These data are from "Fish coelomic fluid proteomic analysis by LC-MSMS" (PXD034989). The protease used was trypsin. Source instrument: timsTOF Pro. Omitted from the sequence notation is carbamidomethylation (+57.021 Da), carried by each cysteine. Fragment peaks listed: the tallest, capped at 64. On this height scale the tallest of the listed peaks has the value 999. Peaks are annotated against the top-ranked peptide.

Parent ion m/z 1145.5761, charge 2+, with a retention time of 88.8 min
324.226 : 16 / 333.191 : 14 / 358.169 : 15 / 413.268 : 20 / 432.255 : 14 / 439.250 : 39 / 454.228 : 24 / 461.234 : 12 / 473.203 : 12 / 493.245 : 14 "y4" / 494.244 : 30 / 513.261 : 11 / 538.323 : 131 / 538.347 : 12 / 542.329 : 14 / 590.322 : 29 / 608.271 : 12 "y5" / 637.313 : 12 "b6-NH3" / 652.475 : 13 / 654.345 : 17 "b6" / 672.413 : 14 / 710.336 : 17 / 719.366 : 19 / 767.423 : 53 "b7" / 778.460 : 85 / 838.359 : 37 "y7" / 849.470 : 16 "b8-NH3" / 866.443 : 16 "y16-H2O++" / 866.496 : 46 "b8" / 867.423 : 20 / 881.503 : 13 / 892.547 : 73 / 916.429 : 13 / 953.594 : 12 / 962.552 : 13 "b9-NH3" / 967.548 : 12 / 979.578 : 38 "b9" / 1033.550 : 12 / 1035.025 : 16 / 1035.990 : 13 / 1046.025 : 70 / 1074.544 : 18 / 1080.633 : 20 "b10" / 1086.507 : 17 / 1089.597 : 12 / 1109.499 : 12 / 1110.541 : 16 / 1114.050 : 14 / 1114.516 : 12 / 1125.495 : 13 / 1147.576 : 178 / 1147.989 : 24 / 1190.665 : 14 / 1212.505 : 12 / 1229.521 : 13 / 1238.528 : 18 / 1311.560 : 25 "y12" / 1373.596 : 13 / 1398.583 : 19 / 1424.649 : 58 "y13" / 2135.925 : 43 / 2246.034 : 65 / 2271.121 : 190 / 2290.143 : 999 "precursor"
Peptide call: LSPENLLVITAATEETDGFNR (90%)
Formula: C99H160N26O36; Theoretical neutral mass: 2289.1489 Da; Mass error: -4.9 ppm; Intensity explained: 48%; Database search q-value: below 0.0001; From protein: procollagen-lysine 5-dioxygenase (plod3, A0A8C9YIC2); Residues: 27-47; Residues whose order the peaks leave open: L1-L6, A11-E14, E15-T16, G18-R21